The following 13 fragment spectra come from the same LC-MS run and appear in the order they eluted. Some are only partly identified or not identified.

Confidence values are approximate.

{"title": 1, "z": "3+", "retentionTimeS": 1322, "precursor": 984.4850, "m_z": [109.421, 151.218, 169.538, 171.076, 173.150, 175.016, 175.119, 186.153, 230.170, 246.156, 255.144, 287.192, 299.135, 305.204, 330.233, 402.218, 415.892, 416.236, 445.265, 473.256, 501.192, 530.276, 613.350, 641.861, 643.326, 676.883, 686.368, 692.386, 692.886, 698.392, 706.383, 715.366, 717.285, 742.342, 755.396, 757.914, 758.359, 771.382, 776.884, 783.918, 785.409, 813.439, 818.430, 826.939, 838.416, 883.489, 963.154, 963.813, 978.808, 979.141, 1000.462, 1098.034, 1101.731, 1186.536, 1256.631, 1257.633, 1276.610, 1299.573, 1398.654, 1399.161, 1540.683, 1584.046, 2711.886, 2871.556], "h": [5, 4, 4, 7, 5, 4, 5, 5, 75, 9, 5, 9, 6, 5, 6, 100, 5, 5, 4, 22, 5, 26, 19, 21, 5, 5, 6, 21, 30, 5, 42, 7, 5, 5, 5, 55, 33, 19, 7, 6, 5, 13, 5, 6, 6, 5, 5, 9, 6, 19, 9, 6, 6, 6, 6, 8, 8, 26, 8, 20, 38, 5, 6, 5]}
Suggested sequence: [+229.1629]-GDAGP[+15.9949]AGPK[+229.1629]GEPGSP[+15.9949]GENGAP[+15.9949]GQMGPR, uncertain; or [+229.1629]-GDAGP[+15.9949]AGPK[+229.1629]GEPGSP[+15.9949]GENGAPGQM[+15.9949]GPR, outside chance
Labelled peaks (first sequence): 171.08 internal GP[+15.9949] | 175.12 y1+ | 230.17 tag ion | 255.14 y2-NH3+ | 287.19 b1+ | 299.14 internal P[+15.9949]GQ | 402.22 b2+ | 445.27 a3+ | 473.26 b3+ | 530.28 b4+ | 613.35 b9++ | 641.86 b10++ | 643.33 b5+ | 706.38 b11++ | 758.36 y7+ | 771.38 b7+ | 818.43 b14-NH3++ | 826.94 b14++ | 978.81 p-NH3+++ | 979.14 p-NH3+++ 13C | 1000.46 y10+ | 1186.54 y12+ | 1299.57 y13+ | 1540.68 y16+

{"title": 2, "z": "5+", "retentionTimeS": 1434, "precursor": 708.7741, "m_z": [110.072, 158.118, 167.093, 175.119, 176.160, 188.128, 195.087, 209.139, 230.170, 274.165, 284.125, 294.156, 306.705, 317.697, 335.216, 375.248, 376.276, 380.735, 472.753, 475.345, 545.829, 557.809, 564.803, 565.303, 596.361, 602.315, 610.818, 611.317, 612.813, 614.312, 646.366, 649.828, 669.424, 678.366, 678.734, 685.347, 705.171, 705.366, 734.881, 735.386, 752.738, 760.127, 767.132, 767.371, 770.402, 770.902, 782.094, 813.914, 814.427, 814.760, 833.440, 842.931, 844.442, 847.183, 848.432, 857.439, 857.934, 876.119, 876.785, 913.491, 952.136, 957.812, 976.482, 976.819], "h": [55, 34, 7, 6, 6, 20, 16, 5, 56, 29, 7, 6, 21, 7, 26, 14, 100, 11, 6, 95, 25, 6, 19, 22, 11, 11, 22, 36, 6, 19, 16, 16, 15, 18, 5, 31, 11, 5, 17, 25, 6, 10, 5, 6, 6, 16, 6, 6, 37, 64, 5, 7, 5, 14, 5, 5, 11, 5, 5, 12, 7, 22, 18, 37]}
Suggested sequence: [+229.1629]-GEATAERPGEAAVASSPSK[+229.1629]ANGQEN[+0.9840]GHVK[+229.1629] selected as M+2, probable
Modified residues: a TMT 6/10/11-plex tag on the N-terminus, a TMT 6/10/11-plex tag on K19, deamidation on N25 and a TMT 6/10/11-plex tag on K29
Labelled peaks: 110.07 immonium H | 230.17 tag ion | 284.13 internal PGE | 294.16 internal GHV | 306.71 y3++ | 335.22 y4++ | 376.28 y1+ | 472.75 b7++ | 475.35 y2+ | 614.31 b10++ | 649.83 b11++ | 669.42 y4+ | 685.35 b12++ | 734.88 b13++ | 735.39 b13++ 13C | 770.40 b14++ | 770.90 b14++ 13C | 813.91 b15++ | 848.43 b16-H2O++ | 857.44 b16++ | 857.93 b16++ 13C | 913.49 y6+

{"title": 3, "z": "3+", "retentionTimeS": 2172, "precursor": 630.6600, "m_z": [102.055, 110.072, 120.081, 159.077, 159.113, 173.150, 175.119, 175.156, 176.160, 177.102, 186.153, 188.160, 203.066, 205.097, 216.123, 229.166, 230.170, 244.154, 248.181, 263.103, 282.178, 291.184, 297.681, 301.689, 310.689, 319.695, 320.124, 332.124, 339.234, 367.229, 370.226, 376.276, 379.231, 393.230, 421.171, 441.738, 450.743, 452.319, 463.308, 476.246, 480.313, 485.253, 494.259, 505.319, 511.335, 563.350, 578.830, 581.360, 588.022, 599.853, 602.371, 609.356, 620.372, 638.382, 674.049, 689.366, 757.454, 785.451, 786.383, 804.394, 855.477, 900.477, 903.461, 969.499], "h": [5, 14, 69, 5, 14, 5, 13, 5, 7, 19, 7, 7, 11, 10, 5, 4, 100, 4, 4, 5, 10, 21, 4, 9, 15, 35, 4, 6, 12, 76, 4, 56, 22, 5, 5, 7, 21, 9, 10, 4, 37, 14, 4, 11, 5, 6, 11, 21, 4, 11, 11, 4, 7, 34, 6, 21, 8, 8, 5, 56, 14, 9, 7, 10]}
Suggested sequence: [+229.1629]-HITGFDSVDD[-18.0106]ESK[+229.1629], favoured; or [+229.1629]-HITGFDSVDDE[-18.0106]SK[+229.1629], outside chance
Labelled peaks (first sequence): 102.06 immonium E | 110.07 immonium H | 120.08 immonium F | 159.08 internal TG | 177.10 internal GF-CO | 203.07 internal DS | 205.10 internal GF | 230.17 tag ion | 263.10 internal FD | 282.18 b3-H2O++ | 291.18 b3++ | 310.69 b4-H2O++ | 319.70 b4++ | 320.12 internal GFD | 339.23 a1+ | 367.23 b1+ | 376.28 y1+ | 393.23 b5++ | 421.17 internal TGFD | 441.74 b6-H2O++ | 450.74 b6++ | 452.32 a2+ | 463.31 y2+ | 480.31 b2+ | 485.25 b7-H2O++ | 494.26 b7++ | 563.35 b3-H2O+ | 581.36 b3+ | 620.37 b4-H2O+ | 638.38 b4+ | 689.37 y4+ | 757.45 a5+ | 785.45 b5+ | 786.38 y5-H2O+ | 804.39 y5+ | 900.48 b6+ | 903.46 y6+ | 969.50 b7-H2O+

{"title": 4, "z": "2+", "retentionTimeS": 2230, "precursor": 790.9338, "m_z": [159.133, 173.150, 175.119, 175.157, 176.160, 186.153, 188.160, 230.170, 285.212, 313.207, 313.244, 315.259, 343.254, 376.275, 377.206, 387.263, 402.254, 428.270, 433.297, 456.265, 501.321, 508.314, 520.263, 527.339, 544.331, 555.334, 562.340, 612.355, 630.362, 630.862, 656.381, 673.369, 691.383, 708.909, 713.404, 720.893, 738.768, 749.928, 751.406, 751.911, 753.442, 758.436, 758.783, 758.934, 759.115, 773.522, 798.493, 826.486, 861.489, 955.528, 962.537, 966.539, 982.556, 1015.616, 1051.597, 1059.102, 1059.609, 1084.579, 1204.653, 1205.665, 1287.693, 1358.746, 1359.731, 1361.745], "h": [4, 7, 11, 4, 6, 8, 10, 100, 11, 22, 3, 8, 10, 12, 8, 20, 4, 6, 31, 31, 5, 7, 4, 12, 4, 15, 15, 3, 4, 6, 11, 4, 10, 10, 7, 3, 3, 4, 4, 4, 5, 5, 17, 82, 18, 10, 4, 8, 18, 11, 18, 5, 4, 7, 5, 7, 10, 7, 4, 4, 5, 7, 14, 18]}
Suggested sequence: [+229.1629]-M[+15.9949]E[+14.0157]VTGLEEGK[+229.1629], probable
Modified residues: a TMT 6/10/11-plex tag on the N-terminus, oxidation on M1, methylation on E2 and a TMT 6/10/11-plex tag on K10
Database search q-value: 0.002
Labelled peaks: 230.17 tag ion | 376.28 y1+ | 377.21 b1+ | 433.30 y2+ | 456.27 b2-CH4SO+ | 520.26 b2+ | 544.33 y3-H2O+ | 555.33 b3-CH4SO+ | 562.34 y3+ | 656.38 b4-CH4SO+ | 673.37 y4-H2O+ | 691.38 y4+ | 713.40 b5-CH4SO+ | 758.93 p-CH4SO++ | 826.49 b6-CH4SO+ | 861.49 y6+ | 955.53 b7-CH4SO+ | 962.54 y7+ | 1084.58 b8-CH4SO+ | 1204.65 y9+ | 1205.67 y9+ 13C

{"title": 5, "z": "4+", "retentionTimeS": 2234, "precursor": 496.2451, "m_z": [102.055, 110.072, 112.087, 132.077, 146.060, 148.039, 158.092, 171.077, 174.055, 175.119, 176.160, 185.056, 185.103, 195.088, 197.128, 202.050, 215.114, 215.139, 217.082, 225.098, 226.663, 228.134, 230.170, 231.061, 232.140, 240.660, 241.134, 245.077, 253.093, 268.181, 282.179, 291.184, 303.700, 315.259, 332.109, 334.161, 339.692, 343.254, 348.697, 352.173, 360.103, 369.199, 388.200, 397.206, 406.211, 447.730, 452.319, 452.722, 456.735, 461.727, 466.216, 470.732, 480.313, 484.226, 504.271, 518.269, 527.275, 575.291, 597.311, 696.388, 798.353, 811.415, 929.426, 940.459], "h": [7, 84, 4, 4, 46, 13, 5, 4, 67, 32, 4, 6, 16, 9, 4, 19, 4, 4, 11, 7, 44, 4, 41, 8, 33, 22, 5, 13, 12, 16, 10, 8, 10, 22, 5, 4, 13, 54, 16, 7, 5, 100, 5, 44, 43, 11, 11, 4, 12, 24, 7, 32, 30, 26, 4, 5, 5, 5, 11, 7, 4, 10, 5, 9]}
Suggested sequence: [+229.1629]-LHTDDELNW[+31.9898]LDHGR, probable
Modified residues: a TMT 6/10/11-plex tag on the N-terminus and dioxidation on W9
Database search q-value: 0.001
Labelled peaks: 102.06 immonium E | 110.07 immonium H | 112.09 immonium R-NH3 | 158.09 y1-NH3+ | 175.12 y1+ | 185.10 y3++ | 195.09 internal HG | 215.11 y2-NH3+ | 217.08 internal TD | 225.10 internal DH-CO | 228.13 internal LN | 230.17 tag ion | 231.06 internal DD | 232.14 y2+ | 240.66 b2++ | 245.08 internal DE | 253.09 internal DH | 282.18 b3-H2O++ | 291.18 b3++ | 315.26 a1+ | 332.11 internal TDD | 339.69 b4-H2O++ | 343.25 b1+ | 348.70 b4++ | 352.17 y3-NH3+ | 360.10 internal DDE | 369.20 y3+ | 397.21 b5-H2O++ | 406.21 b5++ | 452.32 a2+ | 461.73 b6-H2O++ | 466.22 y4-H2O+ | 470.73 b6++ | 480.31 b2+ | 484.23 y4+ | 518.27 b7-H2O++ | 527.28 b7++ | 575.29 b8-H2O++ | 597.31 y5+ | 696.39 b4+ | 798.35 y6-NH3+ | 811.42 b5+ | 929.43 y7+ | 940.46 b6+

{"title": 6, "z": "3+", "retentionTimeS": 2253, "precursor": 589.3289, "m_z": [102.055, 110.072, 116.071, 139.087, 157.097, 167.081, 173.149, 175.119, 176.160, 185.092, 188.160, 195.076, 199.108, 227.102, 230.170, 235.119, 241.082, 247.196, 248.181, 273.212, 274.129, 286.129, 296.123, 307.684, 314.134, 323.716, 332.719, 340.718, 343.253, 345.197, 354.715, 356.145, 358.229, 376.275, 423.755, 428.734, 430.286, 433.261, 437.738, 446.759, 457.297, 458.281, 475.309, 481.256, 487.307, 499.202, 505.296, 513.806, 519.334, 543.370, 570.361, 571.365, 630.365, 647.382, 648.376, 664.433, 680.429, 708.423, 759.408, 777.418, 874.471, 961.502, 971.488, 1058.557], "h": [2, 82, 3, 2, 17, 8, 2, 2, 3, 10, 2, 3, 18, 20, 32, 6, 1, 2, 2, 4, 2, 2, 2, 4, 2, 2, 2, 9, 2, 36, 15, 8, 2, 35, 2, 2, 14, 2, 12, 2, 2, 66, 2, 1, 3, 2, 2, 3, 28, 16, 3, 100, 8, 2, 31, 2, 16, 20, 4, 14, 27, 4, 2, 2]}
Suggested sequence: [+229.1629]-DLLHPSPEEE[+14.0157]K[+229.1629], favoured; or [+229.1629]-DLLHPSPEE[+14.0157]EK[+229.1629], outside chance
Labelled peaks (first sequence): 102.06 immonium E | 110.07 immonium H | 157.10 internal PS-CO | 167.08 internal PS-H2O | 185.09 internal PS | 199.11 internal PE-CO | 227.10 internal PE | 230.17 tag ion | 235.12 internal HP | 296.12 internal SPE-H2O | 314.13 internal SPE | 345.20 b1+ | 354.72 b4++ | 356.15 internal PEE | 376.28 y1+ | 428.73 y5-H2O++ | 430.29 a2+ | 437.74 y5++ | 446.76 b6++ | 458.28 b2+ | 481.26 y6++ | 499.20 internal PEEE[+14.0157] | 519.33 y2+ | 543.37 a3+ | 571.37 b3+ | 630.37 y3-H2O+ | 648.38 y3+ | 680.43 a4+ | 708.42 b4+ | 759.41 y4-H2O+ | 777.42 y4+ | 874.47 y5+ | 961.50 y6+ | 1058.56 y7+

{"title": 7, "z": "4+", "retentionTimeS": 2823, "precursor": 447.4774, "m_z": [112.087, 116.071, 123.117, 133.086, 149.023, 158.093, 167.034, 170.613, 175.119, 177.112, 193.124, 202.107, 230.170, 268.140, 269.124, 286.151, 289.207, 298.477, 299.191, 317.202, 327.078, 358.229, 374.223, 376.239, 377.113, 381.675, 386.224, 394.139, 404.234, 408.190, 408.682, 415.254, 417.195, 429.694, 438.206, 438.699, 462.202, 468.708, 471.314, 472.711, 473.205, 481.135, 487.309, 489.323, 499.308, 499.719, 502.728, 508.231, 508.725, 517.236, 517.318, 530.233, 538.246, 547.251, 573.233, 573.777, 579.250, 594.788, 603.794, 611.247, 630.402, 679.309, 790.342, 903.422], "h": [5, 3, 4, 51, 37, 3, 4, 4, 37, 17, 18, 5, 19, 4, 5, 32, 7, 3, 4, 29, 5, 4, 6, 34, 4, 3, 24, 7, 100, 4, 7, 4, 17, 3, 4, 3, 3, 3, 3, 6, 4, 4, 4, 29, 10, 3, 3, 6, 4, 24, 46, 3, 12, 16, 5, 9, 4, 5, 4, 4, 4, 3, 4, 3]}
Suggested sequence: [+229.1629]-SSLLAENQILM[+15.9949]ER plus a calcium ion in place of two protons (+37.947 Da), site not determined, uncertain
Labelled peaks: 112.09 immonium R-NH3 | 158.09 y1-NH3+ | 175.12 y1+ | 230.17 tag ion | 289.21 a1+ | 317.20 b1+ | 376.24 a2+ | 386.22 b2-H2O+ | 404.23 b2+ | 489.32 a3+ | 499.31 b3-H2O+ | 517.32 b3+ | 547.25 y9-CH4SO++ | 579.25 y9++ | 630.40 b4+

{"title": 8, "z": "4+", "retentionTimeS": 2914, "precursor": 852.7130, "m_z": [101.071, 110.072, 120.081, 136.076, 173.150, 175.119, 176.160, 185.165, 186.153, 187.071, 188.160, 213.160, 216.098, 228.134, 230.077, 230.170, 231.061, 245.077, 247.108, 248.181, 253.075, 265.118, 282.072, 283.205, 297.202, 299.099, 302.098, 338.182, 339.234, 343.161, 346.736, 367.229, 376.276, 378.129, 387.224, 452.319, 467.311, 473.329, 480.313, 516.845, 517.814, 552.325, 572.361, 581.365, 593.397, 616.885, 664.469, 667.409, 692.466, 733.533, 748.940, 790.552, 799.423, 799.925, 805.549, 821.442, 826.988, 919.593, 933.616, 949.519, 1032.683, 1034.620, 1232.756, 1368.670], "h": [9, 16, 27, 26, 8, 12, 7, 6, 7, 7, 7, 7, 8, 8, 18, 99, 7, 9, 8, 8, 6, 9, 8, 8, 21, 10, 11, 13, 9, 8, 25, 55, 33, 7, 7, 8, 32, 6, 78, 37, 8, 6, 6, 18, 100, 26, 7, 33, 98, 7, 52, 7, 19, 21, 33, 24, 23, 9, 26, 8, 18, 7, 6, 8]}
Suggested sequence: [+229.1629]-HILVINDSQFDDEGVYTAEVE[+14.0157]GK[+229.1629]K[+229.1629], probable
Modified residues: a TMT 6/10/11-plex tag on the N-terminus, methylation on E21, a TMT 6/10/11-plex tag on K23 and a TMT 6/10/11-plex tag on K24
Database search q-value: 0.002
Labelled peaks: 101.07 immonium Q | 110.07 immonium H | 120.08 immonium F | 136.08 immonium Y | 185.17 internal LV-CO | 187.07 internal EG | 213.16 internal LV | 216.10 internal SQ | 228.13 internal IN | 230.08 internal ND | 230.17 tag ion | 231.06 internal DD | 245.08 internal DE | 247.11 internal YT-H2O | 265.12 internal YT | 297.20 b3++ | 302.10 internal DEG | 339.23 a1+ | 343.16 internal IND | 346.74 b4++ | 367.23 b1+ | 376.28 y1+ | 378.13 internal FDD | 452.32 a2+ | 467.31 y4++ | 480.31 b2+ | 516.85 y5++ | 517.81 b7++ | 552.33 b8-H2O++ | 572.36 y6-H2O++ | 581.37 y6++ | 593.40 b3+ | 616.89 y7++ | 664.47 a4+ | 667.41 y8++ | 692.47 b4+ | 733.53 y2+ | 748.94 y9++ | 790.55 y3+ | 805.55 b5+ | 826.99 y11++ | 919.59 b6+ | 933.62 y4+ | 1032.68 y5+ | 1034.62 b7+ | 1232.76 y7+

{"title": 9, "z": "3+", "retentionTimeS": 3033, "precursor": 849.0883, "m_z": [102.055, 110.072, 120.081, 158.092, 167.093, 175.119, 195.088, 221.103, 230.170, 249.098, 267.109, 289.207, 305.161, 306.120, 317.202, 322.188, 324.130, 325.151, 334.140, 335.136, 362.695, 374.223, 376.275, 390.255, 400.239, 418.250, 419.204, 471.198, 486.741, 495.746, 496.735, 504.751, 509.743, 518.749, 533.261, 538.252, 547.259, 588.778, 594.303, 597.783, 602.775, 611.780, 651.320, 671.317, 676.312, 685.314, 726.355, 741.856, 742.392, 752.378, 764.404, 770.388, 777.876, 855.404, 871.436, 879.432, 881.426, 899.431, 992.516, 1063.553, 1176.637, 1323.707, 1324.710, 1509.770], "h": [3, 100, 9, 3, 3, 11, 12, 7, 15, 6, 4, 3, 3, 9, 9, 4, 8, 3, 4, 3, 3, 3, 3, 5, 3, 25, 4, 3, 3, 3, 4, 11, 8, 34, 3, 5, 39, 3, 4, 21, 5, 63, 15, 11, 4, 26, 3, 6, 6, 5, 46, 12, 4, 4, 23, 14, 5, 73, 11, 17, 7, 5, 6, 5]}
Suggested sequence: [+229.1629]-STPD[-18.0106]GTEHGEFLALDLGGTNFR, favoured; or [+229.1629]-STPDGT[-18.0106]EHGEFLALDLGGTNFR, outside chance
Labelled peaks (first sequence): 102.06 immonium E | 110.07 immonium H | 120.08 immonium F | 158.09 y1-NH3+ | 167.09 internal HG-CO | 175.12 y1+ | 195.09 internal HG | 230.17 tag ion | 249.10 internal EH-H2O | 267.11 internal EH | 289.21 a1+ | 305.16 y2-NH3+ | 306.12 internal EHG-H2O | 317.20 b1+ | 322.19 y2+ | 324.13 internal EHG | 334.14 internal GEF | 390.26 a2+ | 400.24 b2-H2O+ | 418.25 b2+ | 419.20 y3-NH3+ | 471.20 internal HGEF | 509.74 b8-H2O++ | 518.75 b8++ | 538.25 b9-H2O++ | 547.26 b9++ | 594.30 y5+ | 602.78 b10-H2O++ | 611.78 b10++ | 651.32 y6+ | 676.31 b11-H2O++ | 685.31 b11++ | 741.86 b12++ | 742.39 a6+ | 752.38 b6-H2O+ | 764.40 y7+ | 770.39 b6+ | 871.44 a7+ | 879.43 y8+ | 881.43 b7-H2O+ | 899.43 b7+ | 992.52 y9+ | 1063.55 y10+ | 1176.64 y11+ | 1323.71 y12+ | 1324.71 y12+ 13C | 1509.77 y14+

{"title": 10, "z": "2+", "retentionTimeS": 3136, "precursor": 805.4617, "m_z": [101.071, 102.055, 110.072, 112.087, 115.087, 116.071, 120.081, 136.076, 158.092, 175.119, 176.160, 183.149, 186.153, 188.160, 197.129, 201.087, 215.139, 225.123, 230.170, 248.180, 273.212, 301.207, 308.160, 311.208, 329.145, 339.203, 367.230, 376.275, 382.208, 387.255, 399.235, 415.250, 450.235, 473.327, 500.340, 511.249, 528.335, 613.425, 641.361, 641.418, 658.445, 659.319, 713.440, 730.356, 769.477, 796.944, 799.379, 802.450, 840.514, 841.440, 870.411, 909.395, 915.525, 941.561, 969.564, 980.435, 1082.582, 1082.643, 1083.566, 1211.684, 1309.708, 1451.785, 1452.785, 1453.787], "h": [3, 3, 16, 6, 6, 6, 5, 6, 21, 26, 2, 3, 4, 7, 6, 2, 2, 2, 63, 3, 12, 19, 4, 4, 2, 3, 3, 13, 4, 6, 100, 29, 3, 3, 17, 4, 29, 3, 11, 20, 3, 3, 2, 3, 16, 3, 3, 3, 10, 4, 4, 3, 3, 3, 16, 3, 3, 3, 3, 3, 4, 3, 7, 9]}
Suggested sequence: [+229.1629]-ANLLQAEIEE[-18.0106]LR, probable
Modified residues: a TMT 6/10/11-plex tag on the N-terminus and dehydration on E10
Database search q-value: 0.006
Labelled peaks: 101.07 immonium Q | 102.06 immonium E | 112.09 immonium R-NH3 | 158.09 y1-NH3+ | 175.12 y1+ | 197.13 internal E[-18.0106]L-CO | 201.09 internal AE | 225.12 internal E[-18.0106]L | 230.17 tag ion | 273.21 a1+ | 301.21 b1+ | 329.15 internal QAE | 382.21 y3-NH3+ | 387.26 a2+ | 399.24 y3+ | 415.25 b2+ | 500.34 a3+ | 511.25 y4-NH3+ | 528.34 b3+ | 613.43 a4+ | 641.36 y5+ | 641.42 b4+ | 769.48 b5+ | 796.94 p-NH3++ | 840.51 b6+ | 841.44 y7+ | 941.56 a7+ | 969.56 b7+ | 1082.58 y9+ | 1082.64 b8+ | 1211.68 b9+ | 1309.71 y11+

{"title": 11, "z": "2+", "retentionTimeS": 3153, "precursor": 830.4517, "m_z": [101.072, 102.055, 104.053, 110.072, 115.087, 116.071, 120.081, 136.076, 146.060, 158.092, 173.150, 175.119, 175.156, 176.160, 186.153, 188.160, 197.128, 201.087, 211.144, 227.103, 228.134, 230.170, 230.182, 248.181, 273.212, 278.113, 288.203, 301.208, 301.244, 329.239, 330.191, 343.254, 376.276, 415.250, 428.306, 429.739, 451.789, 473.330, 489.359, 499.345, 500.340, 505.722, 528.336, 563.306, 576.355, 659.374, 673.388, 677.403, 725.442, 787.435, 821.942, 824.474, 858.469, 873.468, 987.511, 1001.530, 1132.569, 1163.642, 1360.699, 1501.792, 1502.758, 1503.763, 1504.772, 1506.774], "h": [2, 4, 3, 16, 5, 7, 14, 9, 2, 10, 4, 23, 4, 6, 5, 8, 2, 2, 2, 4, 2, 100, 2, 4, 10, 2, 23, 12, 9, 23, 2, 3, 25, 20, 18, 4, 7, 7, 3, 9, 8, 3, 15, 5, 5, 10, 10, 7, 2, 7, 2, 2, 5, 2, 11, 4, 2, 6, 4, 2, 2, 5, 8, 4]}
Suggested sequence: [+229.1629]-ANLMQAEIE[+14.0157]ELR, uncertain; or [+229.1629]-ANLMQAEIEE[+14.0157]LR, uncertain
Labelled peaks (first sequence): 101.07 immonium Q | 102.06 immonium E | 104.05 immonium M | 158.09 y1-NH3+ | 175.12 y1+ | 230.17 tag ion | 273.21 a1+ | 288.20 y2+ | 301.21 b1+ | 415.25 b2+ | 500.34 a3+ | 528.34 b3+ | 659.37 b4+ | 673.39 y5+ | 787.44 b5+ | 821.94 p-NH3++ | 858.47 b6+ | 873.47 y7+ | 987.51 b7+ | 1001.53 y8+ | 1132.57 y9+

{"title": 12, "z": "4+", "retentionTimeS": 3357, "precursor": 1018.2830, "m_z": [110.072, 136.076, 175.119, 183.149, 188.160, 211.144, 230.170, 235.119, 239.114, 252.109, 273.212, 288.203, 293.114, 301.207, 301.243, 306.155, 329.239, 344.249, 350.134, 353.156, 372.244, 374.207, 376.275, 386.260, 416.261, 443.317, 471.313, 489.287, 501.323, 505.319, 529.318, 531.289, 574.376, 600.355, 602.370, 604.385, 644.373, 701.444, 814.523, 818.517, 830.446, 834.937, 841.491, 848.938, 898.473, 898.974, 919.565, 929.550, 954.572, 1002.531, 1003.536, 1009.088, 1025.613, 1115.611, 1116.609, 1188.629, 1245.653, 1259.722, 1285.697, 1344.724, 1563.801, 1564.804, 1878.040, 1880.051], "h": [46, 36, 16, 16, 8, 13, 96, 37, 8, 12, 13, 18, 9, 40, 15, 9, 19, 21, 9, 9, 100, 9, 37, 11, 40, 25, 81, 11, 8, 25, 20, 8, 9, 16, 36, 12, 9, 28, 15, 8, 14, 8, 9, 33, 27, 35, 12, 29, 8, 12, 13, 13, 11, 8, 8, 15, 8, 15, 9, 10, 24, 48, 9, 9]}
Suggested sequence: [+229.1629]-TTGIVLDSGDGVTHNVPIYEGYALPHAIM[+15.9949]RLDLAGR selected as M+3, uncertain; or [+229.1629]-TTGIVLDSGDGVTHN[+0.9840]VPIYEGYALPHAIM[+15.9949]RLDLAGR selected as M+2, outside chance; or [+229.1629]-TTGIVLDSGDGVTHNVPIYEGYALP[+15.9949]HAIMRLDLAGR selected as M+3, outside chance; or [+229.1629]-TTGIVLDSGDGVTHNVP[+15.9949]IYEGYALPHAIMRLDLAGR selected as M+3, outside chance
Labelled peaks (first sequence): 110.07 immonium H | 136.08 immonium Y | 175.12 y1+ | 230.17 tag ion | 306.16 internal PHA | 350.13 internal YEG | 353.16 internal THN | 374.21 internal PIY | 416.26 y4+ | 489.29 b3+ | 531.29 y5+ | 574.38 a4+ | 602.37 b4+ | 644.37 y6+ | 701.44 b5+ | 814.52 b6+ | 848.94 b15++ | 898.47 b16++ | 898.97 b16++ 13C | 929.55 b7+ | 1003.54 b18++ | 1188.63 b10+ | 1245.65 b11+ | 1344.72 b12+ | 1564.80 b14-H2O+

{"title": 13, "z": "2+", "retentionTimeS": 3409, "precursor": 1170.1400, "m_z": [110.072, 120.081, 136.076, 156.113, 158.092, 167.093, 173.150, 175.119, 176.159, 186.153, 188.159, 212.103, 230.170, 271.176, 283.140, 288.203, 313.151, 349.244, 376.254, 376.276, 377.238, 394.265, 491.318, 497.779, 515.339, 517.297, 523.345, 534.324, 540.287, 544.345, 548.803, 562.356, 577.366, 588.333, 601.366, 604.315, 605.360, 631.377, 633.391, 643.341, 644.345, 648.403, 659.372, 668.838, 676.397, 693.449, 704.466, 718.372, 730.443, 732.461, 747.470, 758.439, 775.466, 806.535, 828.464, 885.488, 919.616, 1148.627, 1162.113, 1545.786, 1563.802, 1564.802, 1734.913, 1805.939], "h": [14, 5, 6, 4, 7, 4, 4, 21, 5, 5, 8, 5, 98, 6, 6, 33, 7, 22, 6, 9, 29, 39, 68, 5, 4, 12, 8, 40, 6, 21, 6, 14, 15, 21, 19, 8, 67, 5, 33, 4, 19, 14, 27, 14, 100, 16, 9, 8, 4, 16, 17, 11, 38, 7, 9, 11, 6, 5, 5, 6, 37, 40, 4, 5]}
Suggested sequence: [+229.1629]-FRAAVPSGASTGIYEALELR selected as M+2, probable
Modified residues: a TMT 6/10/11-plex tag on the N-terminus
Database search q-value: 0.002
Labelled peaks: 120.08 immonium F | 136.08 immonium Y | 158.09 y1-NH3+ | 175.12 y1+ | 230.17 tag ion | 271.18 y2-NH3+ | 288.20 y2+ | 349.24 a1+ | 377.24 b1+ | 601.37 y5+ | 1545.79 y15-H2O+ | 1563.80 y15+ | 1564.80 y15+ 13C

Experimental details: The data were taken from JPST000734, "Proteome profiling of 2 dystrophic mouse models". This one is from Mus musculus. Experimental condition: strain: C57BL/6 background; material: tibialis anterior muscle; health: mixed: healthy and Duchenne muscular dystrophy models; multiplexed genotypes: wild type, mdx, mdx52 (3 mice each); fraction: IEF fraction 55. Cleavage enzyme: trypsin. The instrument in this experiment was Q Exactive; ions were fragmented by HCD.